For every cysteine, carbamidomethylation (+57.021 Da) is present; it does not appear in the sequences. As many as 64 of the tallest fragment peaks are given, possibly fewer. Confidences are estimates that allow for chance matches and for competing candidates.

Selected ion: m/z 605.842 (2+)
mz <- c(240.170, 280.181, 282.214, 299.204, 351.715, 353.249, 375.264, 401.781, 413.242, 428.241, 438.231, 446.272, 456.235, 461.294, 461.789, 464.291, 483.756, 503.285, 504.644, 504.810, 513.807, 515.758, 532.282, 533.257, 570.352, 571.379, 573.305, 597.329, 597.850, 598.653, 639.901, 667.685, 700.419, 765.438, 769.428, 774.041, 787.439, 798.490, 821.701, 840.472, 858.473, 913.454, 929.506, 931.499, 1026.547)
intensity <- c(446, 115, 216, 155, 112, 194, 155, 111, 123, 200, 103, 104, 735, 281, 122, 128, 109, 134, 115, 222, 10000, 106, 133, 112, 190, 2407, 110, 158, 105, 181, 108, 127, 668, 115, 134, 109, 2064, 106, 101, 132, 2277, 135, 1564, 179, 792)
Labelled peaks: 700.419 = y6 | 787.439 = y7 | 858.473 = y8 | 929.506 = y9 | 1026.547 = y10 | 769.428 = y7-H2O | 840.472 = y8-H2O | 597.329 = p-NH3++
Possible peptides:
1. ALPAASEPVIRS, 90%
Modified residues: none
Elemental formula: C53H91N15O17
Bond coverage: 5 of 11
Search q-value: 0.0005
Source protein: Reticulon-4 (RTN4, Q9NQC3)
Position in protein: 191-202
Taxon: Homo sapiens
Observed mass: 1209.669 Da
Specificity: one end was not made by the enzyme
Order taken from the database: A1-L2, E7-S12

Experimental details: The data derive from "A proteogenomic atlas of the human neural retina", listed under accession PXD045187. Sample organism: Homo sapiens. Recorded for this sample: material: neural retina; clinical group: healthy (no visual impairment). The peptides come from proteins digested with chymotrypsin. Data were collected on timsTOF Pro 2.